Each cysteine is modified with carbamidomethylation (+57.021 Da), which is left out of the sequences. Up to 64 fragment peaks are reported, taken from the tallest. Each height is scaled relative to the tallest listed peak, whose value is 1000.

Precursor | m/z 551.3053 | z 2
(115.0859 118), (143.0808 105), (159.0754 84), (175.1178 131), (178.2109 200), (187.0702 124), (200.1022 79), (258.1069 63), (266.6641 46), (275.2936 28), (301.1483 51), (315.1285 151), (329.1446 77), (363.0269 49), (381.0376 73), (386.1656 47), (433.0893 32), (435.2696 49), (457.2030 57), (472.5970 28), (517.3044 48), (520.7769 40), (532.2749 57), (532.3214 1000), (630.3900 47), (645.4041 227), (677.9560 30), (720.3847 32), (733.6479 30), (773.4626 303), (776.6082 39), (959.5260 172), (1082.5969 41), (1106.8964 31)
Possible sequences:
1. AAGEQIPFIR [99%]
Mods: none
Formula: C50H80N14O14
Theoretical neutral mass: 1100.5978 Da
Precursor error: -1.6 ppm
Share of listed intensity explained: 77%
Backbone bonds with an ion: 7 of 9
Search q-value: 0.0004
Protein match: Deazaflavin-dependent nitroreductase family protein (MSMEI_1937, I7FI08)
Organism: Mycolicibacterium smegmatis
Precursor neutral mass: 1100.596 Da
Order taken from the database: F8-I9
Peak identities: y4 at 532.3214, y6 at 773.4626, y5 at 645.4041, y8 at 959.5260, int GEQ at 315.1285, y1 at 175.1178, int GE at 187.0702, a2 at 115.0859, b2 at 143.0808, int GE-CO at 159.0754, b3 at 200.1022, b4 at 329.1446, int EQ at 258.1069, b5 at 457.2030, a4 at 301.1483, y3 at 435.2696, int AGEQ at 386.1656

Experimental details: The sample material stems from Mycolicibacterium smegmatis. Recorded for this sample: material: cells; genotype: CarD-FLAG; treatment: anhydrotetracycline induction; dose: 1 ng/mL anhydrotetracycline; time: exponential phase (6 h); medium: Middlebrook 7H9 with 0.2% glycerol and 0.05% Tween 80; extract: anti-FLAG immunoprecipitation eluate. Enzymatic digestion was performed using trypsin. Data were collected with HCD fragmentation on Orbitrap Fusion Lumos.